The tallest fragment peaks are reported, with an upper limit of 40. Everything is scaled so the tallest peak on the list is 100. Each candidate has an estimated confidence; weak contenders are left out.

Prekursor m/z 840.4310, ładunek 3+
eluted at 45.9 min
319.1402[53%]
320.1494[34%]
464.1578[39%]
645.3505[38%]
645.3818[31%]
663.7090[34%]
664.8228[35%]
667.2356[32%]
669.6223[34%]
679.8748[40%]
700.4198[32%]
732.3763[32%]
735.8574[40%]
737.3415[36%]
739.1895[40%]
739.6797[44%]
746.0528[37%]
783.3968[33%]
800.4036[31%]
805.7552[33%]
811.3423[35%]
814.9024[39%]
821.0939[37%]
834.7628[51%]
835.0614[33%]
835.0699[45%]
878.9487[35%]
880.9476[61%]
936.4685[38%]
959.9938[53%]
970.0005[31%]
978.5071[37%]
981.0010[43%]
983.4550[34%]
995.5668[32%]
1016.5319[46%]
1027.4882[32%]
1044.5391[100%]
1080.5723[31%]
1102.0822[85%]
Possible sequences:
#1 NGFIQSLK[Carbamyl]DDPSQSTNVLGEAKK | 0.35
#2 something unlisted | 0.65
Fragment matches: 319.14: b3 | 645.38: y6 | 679.87: y13^2 | 737.34: b13^2 | 834.76: parent-NH3^3 | 1044.54: y19^2

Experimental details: The sample comes from Candidatus Lokiarchaeum ossiferum. The proteins underwent trypsin digestion. MS/MS acquired on timsTOF HT.